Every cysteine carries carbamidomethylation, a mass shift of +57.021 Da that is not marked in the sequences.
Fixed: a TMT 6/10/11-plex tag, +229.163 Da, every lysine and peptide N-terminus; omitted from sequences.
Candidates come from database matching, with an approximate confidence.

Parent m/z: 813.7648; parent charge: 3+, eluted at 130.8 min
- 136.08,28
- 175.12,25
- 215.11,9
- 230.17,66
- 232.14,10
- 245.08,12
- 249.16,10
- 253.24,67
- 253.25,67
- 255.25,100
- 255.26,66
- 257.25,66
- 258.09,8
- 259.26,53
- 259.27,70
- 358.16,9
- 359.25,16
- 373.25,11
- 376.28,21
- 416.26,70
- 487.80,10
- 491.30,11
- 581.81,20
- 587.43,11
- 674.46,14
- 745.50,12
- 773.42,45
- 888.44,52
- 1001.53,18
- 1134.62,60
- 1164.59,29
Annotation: y1 +R = 175.12, y2 +G = 232.14, y4 +AI = 416.26, y7 +EID = 773.42, y8 +D = 888.44, y9 +I = 1001.53, y10 +Y = 1164.59, b1 +K = 587.43, b2 +S = 674.46, b3 +A = 745.50, b3^2 = 373.25, b6^2 +PCC = 581.81, y2-NH3 = 215.11, internal-IDE = 358.16, Y immonium = 136.08, tag ion = 230.17
Proposed peptide: KSAPCCIYIDEIDAIGR
Reliability: 99%
Other candidates: n/a
Molecular formula: C100[13C]8H177N25[15N]2O32S2; Theoretical neutral mass: 2438.2703 Da; Precursor error: +0.9 ppm; Share of listed intensity explained: 40%; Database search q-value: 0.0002; Protein: Spastic paraplegia 7 (MGAL_10B017210, A0A8B6HIH4); Protein positions: 417-433; Residues the ladder does not order: P4-C6, E11-D13, A14-I15

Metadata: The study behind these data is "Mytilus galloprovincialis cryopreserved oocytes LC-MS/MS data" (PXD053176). Material from Mytilus galloprovincialis was analysed. The sample: material: oocytes; multiplexed conditions: seawater control, DMSO 1.5 M, ethylene glycol 1.5 M, each cryoprotectant with flash freezing or monitored slow freezing; fraction: 5. Enzymatic digestion was performed using trypsin. MS used: LTQ Orbitrap Elite.